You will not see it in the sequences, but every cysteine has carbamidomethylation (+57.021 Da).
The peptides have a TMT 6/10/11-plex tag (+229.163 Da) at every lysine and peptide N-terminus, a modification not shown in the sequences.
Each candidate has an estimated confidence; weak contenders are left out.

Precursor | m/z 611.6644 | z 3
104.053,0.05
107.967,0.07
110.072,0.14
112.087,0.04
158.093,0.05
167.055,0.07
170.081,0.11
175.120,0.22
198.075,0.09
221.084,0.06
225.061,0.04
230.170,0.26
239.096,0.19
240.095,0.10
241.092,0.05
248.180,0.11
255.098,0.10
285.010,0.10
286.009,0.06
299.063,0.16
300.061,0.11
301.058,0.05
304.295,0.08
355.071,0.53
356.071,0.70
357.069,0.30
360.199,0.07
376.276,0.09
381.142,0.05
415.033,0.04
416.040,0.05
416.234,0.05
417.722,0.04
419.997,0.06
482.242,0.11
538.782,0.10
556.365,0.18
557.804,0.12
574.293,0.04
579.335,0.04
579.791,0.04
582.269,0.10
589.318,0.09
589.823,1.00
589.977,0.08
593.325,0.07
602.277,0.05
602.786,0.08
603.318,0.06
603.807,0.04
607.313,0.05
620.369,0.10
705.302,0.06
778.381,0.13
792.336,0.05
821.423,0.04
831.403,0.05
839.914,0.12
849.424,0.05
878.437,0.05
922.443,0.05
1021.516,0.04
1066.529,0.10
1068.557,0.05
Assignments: {"230.17": "cleaved tag", "556.37": "y3-CH4SO", "110.07": "imm H", "482.24": "b7++", "620.37": "y3", "538.78": "b8++", "376.28": "y1", "603.32": "y8-H2O++", "416.23": "b2", "607.31": "b9++", "104.05": "imm M", "603.81": "y8-NH3++", "417.72": "b6++"}
Suggested sequence: GEPPHSELHPM(+15.99)K (90%)
Chemical formula: C75[13C]8H131N19[15N]2O23S
Explained intensity: 17%
Bond coverage: 6 of 11
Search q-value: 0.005
Organism: Rattus norvegicus

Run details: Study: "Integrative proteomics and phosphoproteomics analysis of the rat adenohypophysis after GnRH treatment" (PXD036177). Organism of origin: Rattus norvegicus. Experimental condition: material: adenohypophysis; multiplexed conditions: negative control and GnRH (gonadorelin) treated. The peptides result from digestion with trypsin. Recorded with HCD fragmentation (instrument: Q Exactive HF).